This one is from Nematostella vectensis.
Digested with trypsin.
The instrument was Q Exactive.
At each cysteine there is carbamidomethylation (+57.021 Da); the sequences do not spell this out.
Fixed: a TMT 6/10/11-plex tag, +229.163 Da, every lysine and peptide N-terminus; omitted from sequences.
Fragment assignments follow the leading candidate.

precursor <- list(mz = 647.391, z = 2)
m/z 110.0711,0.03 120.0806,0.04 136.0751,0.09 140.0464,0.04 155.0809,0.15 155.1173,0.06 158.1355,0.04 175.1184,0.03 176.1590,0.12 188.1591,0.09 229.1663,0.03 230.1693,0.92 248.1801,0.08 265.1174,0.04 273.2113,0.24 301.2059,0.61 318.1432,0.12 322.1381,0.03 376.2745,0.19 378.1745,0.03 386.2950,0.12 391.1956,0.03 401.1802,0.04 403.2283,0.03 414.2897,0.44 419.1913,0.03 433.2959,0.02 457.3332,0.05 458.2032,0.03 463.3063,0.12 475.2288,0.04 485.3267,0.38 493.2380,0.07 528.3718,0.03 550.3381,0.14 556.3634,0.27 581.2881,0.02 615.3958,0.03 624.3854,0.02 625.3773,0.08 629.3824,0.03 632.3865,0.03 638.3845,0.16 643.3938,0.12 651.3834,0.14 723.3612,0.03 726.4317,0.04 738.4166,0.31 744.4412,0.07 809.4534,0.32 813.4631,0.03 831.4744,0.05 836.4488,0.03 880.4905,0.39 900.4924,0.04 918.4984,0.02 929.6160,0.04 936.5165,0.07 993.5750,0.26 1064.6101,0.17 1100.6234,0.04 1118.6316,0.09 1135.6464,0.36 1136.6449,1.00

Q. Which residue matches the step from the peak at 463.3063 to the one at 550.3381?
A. The step is 87.0318; serine (S) has residue mass 87.0320 and matches it.

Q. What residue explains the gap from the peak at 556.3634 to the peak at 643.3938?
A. That is a gap of 87.0304, so it matches serine (S) (residue mass 87.0320).

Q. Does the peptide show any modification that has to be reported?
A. No, none.

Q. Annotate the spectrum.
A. 230.1693 -> tag ion, 273.2113 -> a1, 301.2059 -> b1, 376.2745 -> y1, 386.2950 -> a2, 414.2897 -> b2, 457.3332 -> a3, 463.3063 -> y2, 485.3267 -> b3, 528.3718 -> a4, 550.3381 -> y3, 556.3634 -> b4, 615.3958 -> a5, 638.3845 -> prec-H2O^2, 643.3938 -> b5, 651.3834 -> y4, 726.4317 -> b6-H2O, 738.4166 -> y5, 744.4412 -> b6, 809.4534 -> y6, 813.4631 -> b7-H2O, 831.4744 -> b7, 880.4905 -> y7, 900.4924 -> b8-H2O, 918.4984 -> b8, 993.5750 -> y8

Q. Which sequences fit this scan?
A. ALAASTSSK
Confidence: 99%

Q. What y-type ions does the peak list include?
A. y1, y2, y3, y4, y5, y6, y7 and y8.

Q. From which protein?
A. ATP-binding cassette sub-family F member 3 (NEMVEDRAFT_v1g190285, A7SJ11), residues 203 to 211.

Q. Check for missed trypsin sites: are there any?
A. No.

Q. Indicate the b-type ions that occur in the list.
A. b1, b2, b3, b4, b5, b6, b7 and b8.